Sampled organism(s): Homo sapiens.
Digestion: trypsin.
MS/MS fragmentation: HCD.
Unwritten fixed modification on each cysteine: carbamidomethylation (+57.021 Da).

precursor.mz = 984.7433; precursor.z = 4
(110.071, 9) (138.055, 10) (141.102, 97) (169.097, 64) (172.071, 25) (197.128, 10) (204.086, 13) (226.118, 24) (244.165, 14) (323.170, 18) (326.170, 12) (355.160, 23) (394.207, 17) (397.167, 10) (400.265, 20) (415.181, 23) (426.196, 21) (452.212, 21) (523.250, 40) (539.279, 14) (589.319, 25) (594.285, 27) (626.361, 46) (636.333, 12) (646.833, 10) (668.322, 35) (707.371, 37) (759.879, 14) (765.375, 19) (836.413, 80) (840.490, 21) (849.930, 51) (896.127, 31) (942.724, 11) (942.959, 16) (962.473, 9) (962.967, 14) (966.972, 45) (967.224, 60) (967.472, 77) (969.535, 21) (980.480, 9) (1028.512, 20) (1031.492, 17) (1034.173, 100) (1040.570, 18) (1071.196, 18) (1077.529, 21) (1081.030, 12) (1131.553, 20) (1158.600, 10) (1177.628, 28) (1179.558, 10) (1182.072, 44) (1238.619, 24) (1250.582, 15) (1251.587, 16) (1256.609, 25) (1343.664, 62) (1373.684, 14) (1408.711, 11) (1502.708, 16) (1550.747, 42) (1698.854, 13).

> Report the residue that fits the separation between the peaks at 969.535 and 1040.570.
Between the peaks lies a gap of 71.035, matching alanine (A), for which the residue mass is 71.037.

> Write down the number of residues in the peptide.
35 residues.

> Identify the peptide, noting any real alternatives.
APPQEALEPSTEPLLTTVEEREPEN(+0.98)HAETLPEKPR, probability 95%

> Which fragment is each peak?
110.07 (immonium H); 141.10 (a2); 169.10 (b2); 226.12 (int(PQ)); 323.17 (int(PPQ)); 355.16 (int(PQE)); 394.21 (b4); 400.27 (y3); 415.18 (int(EPST)); 426.20 (int(PQEA)); 452.21 (int(PPQE)); 523.25 (b5); 539.28 (int(PQEAL)); 589.32 (y10²⁺); 594.29 (b6); 626.36 (y5); 636.33 (int(PPQEAL)); 646.83 (y11²⁺); 668.32 (int(PQEALE)); 707.37 (b7); 759.88 (y13²⁺); 836.41 (b8); 840.49 (y7); 896.13 (y23³⁺); 942.72 (y33⁴⁺); 966.97 (y16²⁺); 967.47 (y16²⁺ isotope); 969.54 (y8); 980.48 (parent-NH3⁴⁺); 1031.49 (y17²⁺); 1034.17 (y27³⁺); 1040.57 (y9); 1081.03 (y18²⁺); 1131.55 (y19²⁺); 1177.63 (y10); 1179.56 (b32³⁺); 1182.07 (y20²⁺); 1238.62 (y21²⁺); 1250.58 (b12); 1251.59 (b12 isotope); 1698.85 (y30-NH3²⁺)